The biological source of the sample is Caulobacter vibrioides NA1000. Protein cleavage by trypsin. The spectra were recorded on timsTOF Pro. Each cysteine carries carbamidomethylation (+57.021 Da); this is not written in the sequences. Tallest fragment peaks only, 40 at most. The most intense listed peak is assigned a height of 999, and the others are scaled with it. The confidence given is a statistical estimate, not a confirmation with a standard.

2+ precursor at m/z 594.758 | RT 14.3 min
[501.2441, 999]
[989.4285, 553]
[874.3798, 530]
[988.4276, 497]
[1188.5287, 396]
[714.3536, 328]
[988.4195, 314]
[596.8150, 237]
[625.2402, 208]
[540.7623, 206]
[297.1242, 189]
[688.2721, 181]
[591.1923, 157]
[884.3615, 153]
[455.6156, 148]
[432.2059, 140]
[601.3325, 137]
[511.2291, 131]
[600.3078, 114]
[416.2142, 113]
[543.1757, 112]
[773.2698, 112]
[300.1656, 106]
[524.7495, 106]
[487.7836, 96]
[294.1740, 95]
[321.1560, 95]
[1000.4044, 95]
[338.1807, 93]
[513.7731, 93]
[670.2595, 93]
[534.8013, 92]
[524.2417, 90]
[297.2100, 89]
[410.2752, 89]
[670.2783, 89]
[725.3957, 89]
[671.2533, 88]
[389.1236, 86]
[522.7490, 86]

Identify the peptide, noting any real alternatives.
EANCNVYYR - 99%

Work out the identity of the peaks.
y2-NH3 321.1560
y2 338.1807
int. NCN 389.1236
y3 501.2441
y4 600.3078
b6-H2O 670.2595
b6 688.2721
y5 714.3536
y6 874.3798
y7 988.4276
y7 M+1 989.4285

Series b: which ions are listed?
b6.

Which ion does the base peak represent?
That peak, m/z 501.2441, is y3: the last 3 residues (YYR), charge 1+.

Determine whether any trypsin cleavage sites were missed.
Missed cleavages: none.